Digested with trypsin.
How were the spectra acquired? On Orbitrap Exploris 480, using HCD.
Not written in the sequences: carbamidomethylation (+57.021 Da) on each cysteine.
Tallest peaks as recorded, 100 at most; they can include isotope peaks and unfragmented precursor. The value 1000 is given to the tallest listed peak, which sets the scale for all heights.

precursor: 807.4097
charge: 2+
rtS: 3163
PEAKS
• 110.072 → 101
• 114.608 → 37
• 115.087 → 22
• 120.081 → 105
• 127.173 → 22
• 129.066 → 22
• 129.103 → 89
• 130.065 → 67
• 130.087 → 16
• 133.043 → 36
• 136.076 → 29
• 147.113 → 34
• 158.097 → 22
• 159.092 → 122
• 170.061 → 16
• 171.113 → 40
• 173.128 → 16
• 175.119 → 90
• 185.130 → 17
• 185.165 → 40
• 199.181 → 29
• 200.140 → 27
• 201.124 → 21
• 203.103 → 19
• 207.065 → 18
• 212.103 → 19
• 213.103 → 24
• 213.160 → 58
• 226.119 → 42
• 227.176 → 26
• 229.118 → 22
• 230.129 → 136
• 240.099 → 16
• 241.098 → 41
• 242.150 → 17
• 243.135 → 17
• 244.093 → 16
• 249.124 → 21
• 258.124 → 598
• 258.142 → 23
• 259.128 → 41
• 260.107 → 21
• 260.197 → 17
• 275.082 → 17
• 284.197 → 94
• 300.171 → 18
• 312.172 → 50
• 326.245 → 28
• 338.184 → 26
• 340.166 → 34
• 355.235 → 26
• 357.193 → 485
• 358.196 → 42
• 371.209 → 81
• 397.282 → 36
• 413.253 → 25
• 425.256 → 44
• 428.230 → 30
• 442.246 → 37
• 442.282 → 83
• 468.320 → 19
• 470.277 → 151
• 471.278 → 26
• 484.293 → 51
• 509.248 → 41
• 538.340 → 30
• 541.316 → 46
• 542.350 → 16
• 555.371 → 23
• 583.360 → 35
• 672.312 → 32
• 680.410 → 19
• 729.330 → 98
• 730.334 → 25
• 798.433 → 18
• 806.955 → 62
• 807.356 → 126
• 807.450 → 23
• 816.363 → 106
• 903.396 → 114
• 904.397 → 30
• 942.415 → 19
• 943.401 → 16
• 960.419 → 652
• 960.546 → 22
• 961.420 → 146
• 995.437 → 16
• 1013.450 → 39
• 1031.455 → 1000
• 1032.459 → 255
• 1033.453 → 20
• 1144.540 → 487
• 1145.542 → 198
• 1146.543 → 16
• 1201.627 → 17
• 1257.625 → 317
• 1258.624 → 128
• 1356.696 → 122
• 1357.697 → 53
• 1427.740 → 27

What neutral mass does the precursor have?
1612.805 Da, obtained as 2 × (m/z − 1.00728).

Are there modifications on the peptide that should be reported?
Negative.

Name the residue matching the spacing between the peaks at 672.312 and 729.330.
Taking the difference yields 57.018, in agreement with glycine (G), residue mass 57.021.

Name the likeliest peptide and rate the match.
WAVLIAGSSGYGNYR [firm, 99%]

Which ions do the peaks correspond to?
175.12 (y1 +R); 338.18 (y2 +Y); 509.25 (y4 +GN); 672.31 (y5 +Y); 729.33 (y6 +G); 816.36 (y7 +S); 903.40 (y8 +S); 960.42 (y9 +G); 1031.46 (y10 +A); 1144.54 (y11 +I); 1257.63 (y12 +L); 1356.70 (y13 +V); 1427.74 (y14 +A); 258.12 (b2 +WA); 357.19 (b3 +V); 470.28 (b4 +L); 583.36 (b5 +I); 942.42 (y9-H2O); 943.40 (y9-NH3); 1013.45 (y10-H2O); 230.13 (a2); 442.28 (a4); 129.07 (int. AG); 171.11 (int. AV); 185.13 (int. IA); 185.17 (int. VL-CO); 199.18 (int. LI-CO); 213.16 (int. VL); 227.18 (int. LI); 242.15 (int. IAG); 284.20 (int. AVL); 326.25 (int. VLI); 355.24 (int. LIAG); 397.28 (int. AVLI); 136.08 (imm. Y); 159.09 (imm. W); 259.13 (b2 isotope); 358.20 (b3 isotope); 471.28 (b4 isotope); 730.33 (y6 isotope); 904.40 (y8 isotope); 961.42 (y9 isotope); 1032.46 (y10 isotope); 1145.54 (y11 isotope); 1146.54 (y11 2nd isotope); 1258.62 (y12 isotope); 1357.70 (y13 isotope)

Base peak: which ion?
The peak at m/z 1031.455 is y10: the last 10 residues (AGSSGYGNYR), charge 1+.

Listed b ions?
b2, b3, b4 and b5.

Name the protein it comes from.
legumain (DARMORV10_C09P15690.1, A0A816IMW3, Brassica napus), residues 96 to 110; number of other genes with the same peptide: 6.